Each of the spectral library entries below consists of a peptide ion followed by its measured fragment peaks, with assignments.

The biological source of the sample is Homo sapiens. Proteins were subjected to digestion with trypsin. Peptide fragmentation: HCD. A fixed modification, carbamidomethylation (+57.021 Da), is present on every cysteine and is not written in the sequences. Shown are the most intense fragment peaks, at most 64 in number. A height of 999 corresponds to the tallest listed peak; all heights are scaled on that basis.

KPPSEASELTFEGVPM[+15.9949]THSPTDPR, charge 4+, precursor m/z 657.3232
> 120.082 (144) [imm(F)]
> 129.103 (106)
> 175.120 (51) [y1]
> 217.083 (14) [internal SE]
> 221.129 (55) [internal TF-CO]
> 226.156 (12) [b2]
> 245.097 (13) [internal PM[+15.9949]]
> 249.124 (55) [internal TF]
> 254.163 (17) [y2-H2O]
> 255.145 (18) [y2-NH3]
> 272.173 (999) [y2]
> 277.119 (49) [internal FE]
> 334.141 (40) [internal FEG]
> 404.697 (14) [b8-H2O 2+]
> 405.215 (25)
> 411.189 (16) [internal PPSE]
> 442.186 (26)
> 482.227 (19) [internal PPSEA]
> 507.253 (12)
> 511.765 (21) [b10-H2O 2+]
> 520.770 (25) [b10 2+]
> 538.225 (14)
> 545.770 (13) [y10-CH4SO 2+]
> 569.264 (13)
> 570.237 (25) [internal PM[+15.9949]THS]
> 571.308 (18)
> 571.801 (16)
> 577.769 (85) [y10 2+]
> 585.302 (31) [y5]
> 610.324 (21) [b6]
> 650.326 (13)
> 672.335 (20) [y6]
> 679.339 (18) [b7-H2O]
> 697.354 (19) [b7]
> 698.293 (26)
> 711.330 (14) [y13-H2O 2+]
> 720.335 (37) [y13 2+]
> 793.870 (30) [y14 2+]
> 808.385 (15) [b8-H2O]
> 809.391 (22) [y7]
> 811.388 (37)
> 819.366 (49)
> 826.397 (148) [b8]
> 844.395 (15) [y15 2+]
> 865.351 (21)
> 883.365 (206)
> 894.425 (34)
> 910.442 (12) [y8]
> 912.435 (23)
> 939.482 (103) [b9]
> 975.456 (17)
> 982.431 (13)
> 1022.521 (65) [b10-H2O]
> 1039.457 (76)
> 1040.522 (96) [b10]
> 1090.530 (16) [y10-CH4SO]
> 1104.494 (15)
> 1150.489 (22)
> 1154.533 (31) [y10]
> 1168.500 (51)
> 1187.596 (14) [b11]
> 1188.583 (15)
> 1315.571 (35)
> 1416.618 (13)
Certainty: 0.99